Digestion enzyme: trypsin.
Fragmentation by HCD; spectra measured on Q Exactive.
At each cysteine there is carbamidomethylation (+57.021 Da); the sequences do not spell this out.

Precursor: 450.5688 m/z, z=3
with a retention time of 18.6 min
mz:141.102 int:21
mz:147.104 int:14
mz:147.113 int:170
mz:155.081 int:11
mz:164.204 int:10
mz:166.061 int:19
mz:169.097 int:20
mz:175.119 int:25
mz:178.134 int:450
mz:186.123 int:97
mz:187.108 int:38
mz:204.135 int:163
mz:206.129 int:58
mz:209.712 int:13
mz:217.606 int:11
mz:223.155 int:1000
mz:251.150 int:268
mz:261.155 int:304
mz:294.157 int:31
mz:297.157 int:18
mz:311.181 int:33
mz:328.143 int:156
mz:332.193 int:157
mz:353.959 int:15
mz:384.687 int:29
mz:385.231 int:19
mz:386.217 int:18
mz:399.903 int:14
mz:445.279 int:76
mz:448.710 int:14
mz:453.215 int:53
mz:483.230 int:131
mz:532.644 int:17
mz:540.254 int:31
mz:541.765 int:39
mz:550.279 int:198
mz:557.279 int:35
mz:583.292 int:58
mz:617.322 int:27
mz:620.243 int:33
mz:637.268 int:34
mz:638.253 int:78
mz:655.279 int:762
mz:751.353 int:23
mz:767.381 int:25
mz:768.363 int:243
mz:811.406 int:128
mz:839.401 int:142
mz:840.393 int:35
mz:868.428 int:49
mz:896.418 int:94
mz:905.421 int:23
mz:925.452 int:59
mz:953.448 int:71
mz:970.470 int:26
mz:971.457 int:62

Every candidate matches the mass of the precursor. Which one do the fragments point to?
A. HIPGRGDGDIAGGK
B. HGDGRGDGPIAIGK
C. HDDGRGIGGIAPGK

The answer is HIPGRGDGDIAGGK, option A. Matching the b and y ions to the spectrum gives 10 for A, 2 for B and 5 for C.

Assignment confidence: 0.99
Explained peaks:
- y_1, 147.113
- int(PG), 155.081
- y_2-H2O, 186.123
- y_2-NH3, 187.108
- y_2, 204.135
- a_2, 223.155
- b_2, 251.150
- y_3, 261.155
- int(PGR), 311.181
- y_4, 332.193
- y_5, 445.279
- b_9^2+, 453.215
- int(PGRGD), 483.230
- int(PGRGDG), 540.254
- y_12-NH3^2+, 541.765
- y_12^2+, 550.279
- y_7, 617.322
- b_9, 905.421